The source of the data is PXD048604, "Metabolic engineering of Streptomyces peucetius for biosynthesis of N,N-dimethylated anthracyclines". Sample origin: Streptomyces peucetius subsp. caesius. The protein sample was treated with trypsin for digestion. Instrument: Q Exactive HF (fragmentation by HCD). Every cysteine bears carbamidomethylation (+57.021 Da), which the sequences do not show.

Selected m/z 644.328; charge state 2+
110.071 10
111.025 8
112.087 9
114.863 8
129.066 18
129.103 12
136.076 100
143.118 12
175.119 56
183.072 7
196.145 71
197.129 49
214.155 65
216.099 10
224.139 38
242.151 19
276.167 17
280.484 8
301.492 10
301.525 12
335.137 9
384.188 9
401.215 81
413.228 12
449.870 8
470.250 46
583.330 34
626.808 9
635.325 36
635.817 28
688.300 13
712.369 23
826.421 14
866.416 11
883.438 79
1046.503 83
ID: QLYGNELGHTR
How sure: 99%
PTMs: none | Elemental formula: C55H86N18O18 | Theoretical neutral mass: 1286.6367 Da | Explained intensity: 68%
Peak assignments:
110.071 10 H immonium
111.025 8 none
112.087 9 R-NH3 immonium
114.863 8 none
129.066 18 none
129.103 12 none
136.076 100 Y immonium
143.118 12 none
175.119 56 y1
183.072 7 none
196.145 71 none
197.129 49 none
214.155 65 a2
216.099 10 none
224.139 38 b2-H2O
242.151 19 b2
276.167 17 y2
280.484 8 none
301.492 10 none
301.525 12 none
335.137 9 int YGN
384.188 9 none
401.215 81 none
413.228 12 y3
449.870 8 none
470.250 46 y4
583.330 34 y5
626.808 9 none
635.325 36 precursor-H2O²⁺
635.817 28 precursor-NH3²⁺
688.300 13 b6-NH3
712.369 23 y6
826.421 14 y7
866.416 11 y8-NH3
883.438 79 y8
1046.503 83 y9